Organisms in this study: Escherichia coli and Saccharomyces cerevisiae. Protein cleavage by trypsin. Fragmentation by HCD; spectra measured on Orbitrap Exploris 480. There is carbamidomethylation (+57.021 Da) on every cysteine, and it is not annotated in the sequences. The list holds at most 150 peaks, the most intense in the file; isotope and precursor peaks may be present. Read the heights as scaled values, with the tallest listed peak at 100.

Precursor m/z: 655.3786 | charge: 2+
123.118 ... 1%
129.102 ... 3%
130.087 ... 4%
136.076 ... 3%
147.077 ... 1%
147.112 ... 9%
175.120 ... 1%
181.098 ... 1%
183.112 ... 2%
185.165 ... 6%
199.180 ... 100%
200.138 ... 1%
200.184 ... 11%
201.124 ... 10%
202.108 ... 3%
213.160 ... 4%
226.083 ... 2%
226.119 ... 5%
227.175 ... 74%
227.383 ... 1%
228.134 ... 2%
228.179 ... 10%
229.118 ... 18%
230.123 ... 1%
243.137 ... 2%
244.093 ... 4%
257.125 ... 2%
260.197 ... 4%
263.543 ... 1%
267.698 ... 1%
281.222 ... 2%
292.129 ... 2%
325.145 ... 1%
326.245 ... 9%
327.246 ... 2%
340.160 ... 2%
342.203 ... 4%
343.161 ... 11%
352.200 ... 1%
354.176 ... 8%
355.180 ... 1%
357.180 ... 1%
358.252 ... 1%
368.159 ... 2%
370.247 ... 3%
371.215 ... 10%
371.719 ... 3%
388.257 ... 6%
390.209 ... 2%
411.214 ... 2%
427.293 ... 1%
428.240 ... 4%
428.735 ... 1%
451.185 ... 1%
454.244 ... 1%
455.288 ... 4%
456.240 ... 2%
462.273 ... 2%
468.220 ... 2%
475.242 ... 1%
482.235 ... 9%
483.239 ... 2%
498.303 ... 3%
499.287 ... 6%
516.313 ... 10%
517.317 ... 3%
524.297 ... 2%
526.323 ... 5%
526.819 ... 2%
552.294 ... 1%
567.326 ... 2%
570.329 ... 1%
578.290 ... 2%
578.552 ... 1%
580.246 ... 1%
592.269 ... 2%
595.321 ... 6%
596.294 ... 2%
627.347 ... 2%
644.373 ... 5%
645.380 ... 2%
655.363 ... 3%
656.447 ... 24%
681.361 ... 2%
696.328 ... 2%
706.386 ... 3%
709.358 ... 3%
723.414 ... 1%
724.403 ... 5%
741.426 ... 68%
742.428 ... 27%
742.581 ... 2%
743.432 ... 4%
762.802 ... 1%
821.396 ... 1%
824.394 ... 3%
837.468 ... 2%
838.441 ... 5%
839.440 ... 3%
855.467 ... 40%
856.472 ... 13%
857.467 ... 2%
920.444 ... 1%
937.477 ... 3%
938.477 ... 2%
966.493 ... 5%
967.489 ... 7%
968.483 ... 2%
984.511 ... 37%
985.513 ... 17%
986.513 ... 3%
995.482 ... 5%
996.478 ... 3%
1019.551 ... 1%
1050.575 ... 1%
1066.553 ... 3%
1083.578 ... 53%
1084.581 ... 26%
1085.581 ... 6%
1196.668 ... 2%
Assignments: y1+ +K at 147.112 | y2+ +L at 260.197 | y3+ +Q at 388.257 | y4+ +Q at 516.313 | y5+ +Q at 644.373 | y6+ +P at 741.426 | y6++ at 371.215 | y7+ +N at 855.467 | y7++ at 428.240 | y8+ +E at 984.511 | y9+ +V at 1083.578 | y10+ +I at 1196.668 | b2+ +LI at 227.175 | b3+ +V at 326.245 | b4+ +E at 455.288 | y1-H2O+ at 129.102 | y1-NH3+ at 130.087 | y3-H2O+ at 370.247 | y4-H2O+ at 498.303 | y4-NH3+ at 499.287 | y5-NH3+ at 627.347 | y6-NH3+ at 724.403 | y7-NH3+ at 838.441 | y8-H2O+ at 966.493 | y8-NH3+ at 967.489 | y9-NH3+ at 1066.553 | b5-NH3+ at 552.294 | a2+ at 199.180 | a4+ at 427.293 | internal-IV-CO at 185.165 | internal-VE-CO at 201.124 | internal-IV at 213.160 | internal-EN-H2O at 226.083 | internal-PQ at 226.119 | internal-VE at 229.118 | internal-EN at 244.093 | internal-QQ at 257.125 | internal-NPQ at 340.160 | internal-IVE at 342.203 | internal-VEN at 343.161 | internal-PQQ at 354.176 | internal-NPQQ at 468.220 | internal-PQQQ at 482.235 | internal-PQQQL at 595.321 | a2+ isotope at 200.184 | b2+ isotope at 228.179 | internal-VE isotope at 230.123 | b3+ isotope at 327.246 | internal-PQQ isotope at 355.180 | y6++ isotope at 371.719 | internal-PQQQ isotope at 483.239 | y4+ isotope at 517.317 | y5+ isotope at 645.380 | y6+ isotope at 742.428 | y6+ 2nd isotope at 743.432 | y7-NH3+ isotope at 839.440 | y7+ isotope at 856.472 | y8+ isotope at 985.513 | y8+ 2nd isotope at 986.513 | y9+ isotope at 1084.581 | y9+ 2nd isotope at 1085.581
Top candidate: LIVENPQQQLK (99%)
Elemental formula: C58H100N16O18
Theoretical neutral mass: 1308.7402 Da
Precursor mass error: +1.9 ppm
Explained intensity: 84%
Backbone bonds with an ion: 10 of 10
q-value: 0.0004
From protein: PTS system galactitol-specific EIIA component (gatA, P69814)
Measured neutral mass: 1308.743 Da